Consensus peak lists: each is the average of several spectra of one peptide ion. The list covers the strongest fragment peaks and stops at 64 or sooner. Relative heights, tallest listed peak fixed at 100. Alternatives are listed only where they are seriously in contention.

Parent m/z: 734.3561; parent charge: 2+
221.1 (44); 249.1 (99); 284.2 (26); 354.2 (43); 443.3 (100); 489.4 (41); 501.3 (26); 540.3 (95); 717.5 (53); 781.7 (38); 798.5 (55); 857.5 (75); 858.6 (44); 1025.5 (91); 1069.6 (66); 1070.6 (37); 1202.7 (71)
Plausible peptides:
1. HEC(cam)LAWLDAQPK 90%
Molecular formula: C65H98N18O19S
Peaks accounted for: 443.3 is y4, 249.1 is b2-H2O, 540.3 is b4, 1025.5 is b8, 857.5 is y7, 858.6 is y7 isotope, 354.2 is y3-H2O

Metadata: Sample from Zea mays. The fragments were produced by HCD. Expect fragment mass errors of up to 0.5 m/z.